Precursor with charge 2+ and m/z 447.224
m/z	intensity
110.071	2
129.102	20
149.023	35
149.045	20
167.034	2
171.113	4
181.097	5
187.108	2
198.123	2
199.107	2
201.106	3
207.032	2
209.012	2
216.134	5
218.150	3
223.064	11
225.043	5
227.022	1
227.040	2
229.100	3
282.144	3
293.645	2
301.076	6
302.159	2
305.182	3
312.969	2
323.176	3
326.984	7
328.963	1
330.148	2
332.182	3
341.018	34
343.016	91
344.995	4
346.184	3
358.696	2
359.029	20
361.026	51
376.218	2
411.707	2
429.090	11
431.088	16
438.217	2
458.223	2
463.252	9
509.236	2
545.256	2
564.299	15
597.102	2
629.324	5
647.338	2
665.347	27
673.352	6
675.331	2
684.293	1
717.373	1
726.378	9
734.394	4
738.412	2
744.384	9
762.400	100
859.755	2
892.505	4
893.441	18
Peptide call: MPTTSASKA (prob. 99%)
Modified residues: none; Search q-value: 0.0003
Peak labels:
201.106 → a(2)
218.150 → y(2)
229.100 → b(2)
305.182 → y(3)
330.148 → b(3)
376.218 → y(4)
438.217 → precursor-H2O++
458.223 → internal PTTSA
463.252 → y(5)
545.256 → internal PTTSAS
564.299 → y(6)
647.338 → y(7)-H2O
665.347 → y(7)
744.384 → y(8)-H2O
762.400 → y(8)
893.441 → precursor

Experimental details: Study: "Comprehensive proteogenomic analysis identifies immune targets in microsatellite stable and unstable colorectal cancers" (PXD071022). Derived from Homo sapiens. Sample details: material: primary tumor tissue (colon); clinical group: colorectal adenocarcinoma; extract: HLA class I peptides (W6/32 immunoprecipitation). Data were acquired on peptides that had not been treated with a protease. The mass spectrometer was Orbitrap Ascend.